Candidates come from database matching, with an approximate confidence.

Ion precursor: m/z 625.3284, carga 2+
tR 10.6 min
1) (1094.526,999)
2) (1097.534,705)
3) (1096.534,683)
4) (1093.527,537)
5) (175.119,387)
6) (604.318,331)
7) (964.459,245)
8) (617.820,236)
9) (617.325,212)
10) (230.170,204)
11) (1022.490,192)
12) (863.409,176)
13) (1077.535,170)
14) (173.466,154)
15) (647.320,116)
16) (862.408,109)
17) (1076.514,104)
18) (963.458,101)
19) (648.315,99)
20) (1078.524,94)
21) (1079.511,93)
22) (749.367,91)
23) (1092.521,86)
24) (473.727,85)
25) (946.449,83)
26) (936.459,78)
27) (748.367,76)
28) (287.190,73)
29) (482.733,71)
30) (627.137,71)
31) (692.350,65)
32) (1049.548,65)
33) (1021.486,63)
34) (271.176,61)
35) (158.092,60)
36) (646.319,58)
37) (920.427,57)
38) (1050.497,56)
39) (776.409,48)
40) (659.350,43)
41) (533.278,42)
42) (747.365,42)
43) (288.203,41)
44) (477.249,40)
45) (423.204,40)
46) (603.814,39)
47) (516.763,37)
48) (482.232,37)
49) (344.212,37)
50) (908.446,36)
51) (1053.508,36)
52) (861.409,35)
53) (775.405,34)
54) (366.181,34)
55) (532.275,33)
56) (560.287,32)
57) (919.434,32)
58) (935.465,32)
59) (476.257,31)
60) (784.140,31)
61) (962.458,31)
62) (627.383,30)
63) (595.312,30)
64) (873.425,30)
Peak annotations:
158.092,y1-NH3
175.119,y1
230.170,cleaved tag
271.176,y2-NH3
287.190,b1
288.203,y2
344.212,b2
473.727,y9-NH3²⁺
482.232,y9²⁺
532.275,b4
646.319,b5
747.365,b6
775.405,y7
861.409,b7
946.449,y9-NH3
962.458,b8
963.458,y9
Best hit: [TMT6plex]-GGMGNTNTLR
Assignment confidence: good
Error: -2.0 ppm; Share of listed intensity explained: 17%; Cleavages seen: 9 of 9; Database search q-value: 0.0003; From protein: Pyruvate kinase (CTHT_0017880, G0S2N6); Protein's organism: Chaetomium thermophilum

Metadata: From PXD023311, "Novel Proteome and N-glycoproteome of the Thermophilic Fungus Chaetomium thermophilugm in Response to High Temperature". The biological material was derived from Thermochaetoides thermophila. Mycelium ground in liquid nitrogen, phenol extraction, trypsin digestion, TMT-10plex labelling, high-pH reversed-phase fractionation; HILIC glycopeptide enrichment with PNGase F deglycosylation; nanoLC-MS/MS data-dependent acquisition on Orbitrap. Recorded for this sample: strain: CGMCC 3.17990; material: mycelium; medium: CCM medium; time: 3 days growth; temperature: 30, 50 and 55 °C mixed in one TMT set; fraction: 13. Proteolysis was carried out with trypsin. Data were collected with HCD fragmentation on Q Exactive Plus.